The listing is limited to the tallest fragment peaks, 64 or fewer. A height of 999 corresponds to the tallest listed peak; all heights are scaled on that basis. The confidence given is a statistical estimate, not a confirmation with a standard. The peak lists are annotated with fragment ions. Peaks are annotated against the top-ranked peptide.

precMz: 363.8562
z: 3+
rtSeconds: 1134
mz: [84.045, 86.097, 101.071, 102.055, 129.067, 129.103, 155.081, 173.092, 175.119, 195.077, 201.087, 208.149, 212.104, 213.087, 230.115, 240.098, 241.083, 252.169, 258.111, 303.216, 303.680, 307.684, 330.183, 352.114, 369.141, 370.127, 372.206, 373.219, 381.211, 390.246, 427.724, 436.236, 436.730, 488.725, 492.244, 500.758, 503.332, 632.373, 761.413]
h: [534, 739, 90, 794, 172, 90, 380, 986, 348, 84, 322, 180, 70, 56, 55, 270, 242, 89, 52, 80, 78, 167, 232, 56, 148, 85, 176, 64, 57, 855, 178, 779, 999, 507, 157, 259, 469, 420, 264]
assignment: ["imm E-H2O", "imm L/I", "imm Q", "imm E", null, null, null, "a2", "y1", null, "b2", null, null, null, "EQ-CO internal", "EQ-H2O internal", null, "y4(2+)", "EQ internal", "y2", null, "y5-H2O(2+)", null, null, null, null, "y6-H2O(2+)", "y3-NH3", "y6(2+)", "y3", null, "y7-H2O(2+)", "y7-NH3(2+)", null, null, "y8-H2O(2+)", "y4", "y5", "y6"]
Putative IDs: {"AEQEEISKR": 0.99}
Modifications: none; Calculated monoisotopic mass: 1088.5462 Da; Error: +0.5 ppm; Intensity explained: 77%; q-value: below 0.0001; Neutral mass: 1088.547 Da

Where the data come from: Organism: Burkholderia sp. H5.7(2011). Recorded for this sample: strain: SRS-46; genome: SAMN08567954; material: cells; treatment: untreated (no uranium); dose: 0 µM uranium; time: 1 day; medium: 4 M medium with 0.04% yeast extract. Proteolysis: trypsin. Measured on Q Exactive.